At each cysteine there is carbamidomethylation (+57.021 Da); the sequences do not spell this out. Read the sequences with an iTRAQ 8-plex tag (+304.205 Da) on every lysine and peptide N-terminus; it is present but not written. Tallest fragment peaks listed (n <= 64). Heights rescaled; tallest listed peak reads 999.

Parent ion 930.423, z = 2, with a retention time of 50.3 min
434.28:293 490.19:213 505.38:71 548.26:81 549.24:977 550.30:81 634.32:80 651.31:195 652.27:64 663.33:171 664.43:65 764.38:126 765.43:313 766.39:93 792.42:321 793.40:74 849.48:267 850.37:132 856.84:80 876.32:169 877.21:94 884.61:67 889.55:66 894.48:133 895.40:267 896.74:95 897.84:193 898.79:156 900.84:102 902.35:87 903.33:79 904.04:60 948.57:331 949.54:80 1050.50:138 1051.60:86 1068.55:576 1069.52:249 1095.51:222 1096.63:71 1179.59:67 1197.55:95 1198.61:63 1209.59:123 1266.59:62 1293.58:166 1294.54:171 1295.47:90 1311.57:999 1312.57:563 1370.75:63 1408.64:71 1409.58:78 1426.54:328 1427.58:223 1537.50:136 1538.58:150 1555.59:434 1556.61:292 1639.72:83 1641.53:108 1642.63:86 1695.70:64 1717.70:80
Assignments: b1+ (434.28) | y4-NH3+ (490.19) | b2+ (549.24) | b2+ isotope (550.30) | y6-NH3+ (634.32) | y6+ (651.31) | y6+ isotope (652.27) | b3+ (663.33) | b3+ isotope (664.43) | a4+ (764.38) | y7+ (765.43) | y7+ isotope (766.39) | b4+ (792.42) | b4+ isotope (793.40) | b5+ (849.48) | b5+ isotope (850.37) | y8-H2O+ (894.48) | y8-NH3+ (895.40) | b6+ (948.57) | b6+ isotope (949.54) | y10-H2O+ (1050.50) | y10-H2O+ isotope (1051.60) | y10+ (1068.55) | y10+ isotope (1069.52) | b7+ (1095.51) | b7+ isotope (1096.63) | y11-H2O+ (1179.59) | y11+ (1197.55) | y11+ isotope (1198.61) | b8+ (1209.59) | b9+ (1266.59) | y12-H2O+ (1293.58) | y12-NH3+ (1294.54) | y12-NH3+ isotope (1295.47) | y12+ (1311.57) | y12+ isotope (1312.57) | y13-H2O+ (1408.64) | y13-NH3+ (1409.58) | y13+ (1426.54) | y13+ isotope (1427.58)
Possible sequences:
- EDNEGVFNGSW[Dioxidation]GGR (highly likely)
Modifications: dioxidation on W11
Formula: C71[13C]7H114N23[15N]O29
Calculated monoisotopic mass: 1858.8389 Da
Share of listed intensity explained: 75%
Backbone bonds with an ion: 9 of 13

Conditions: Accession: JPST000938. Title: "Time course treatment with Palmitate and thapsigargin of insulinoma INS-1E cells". Organism(s): Rattus rattus. Experimental condition: material: INS-1E insulinoma cells; strain: INS-1E. Proteins were digested with trypsin. Fragmentation: CID; instrument: LTQ Orbitrap Velos. Fragment m/z values are accurate only to about 0.5.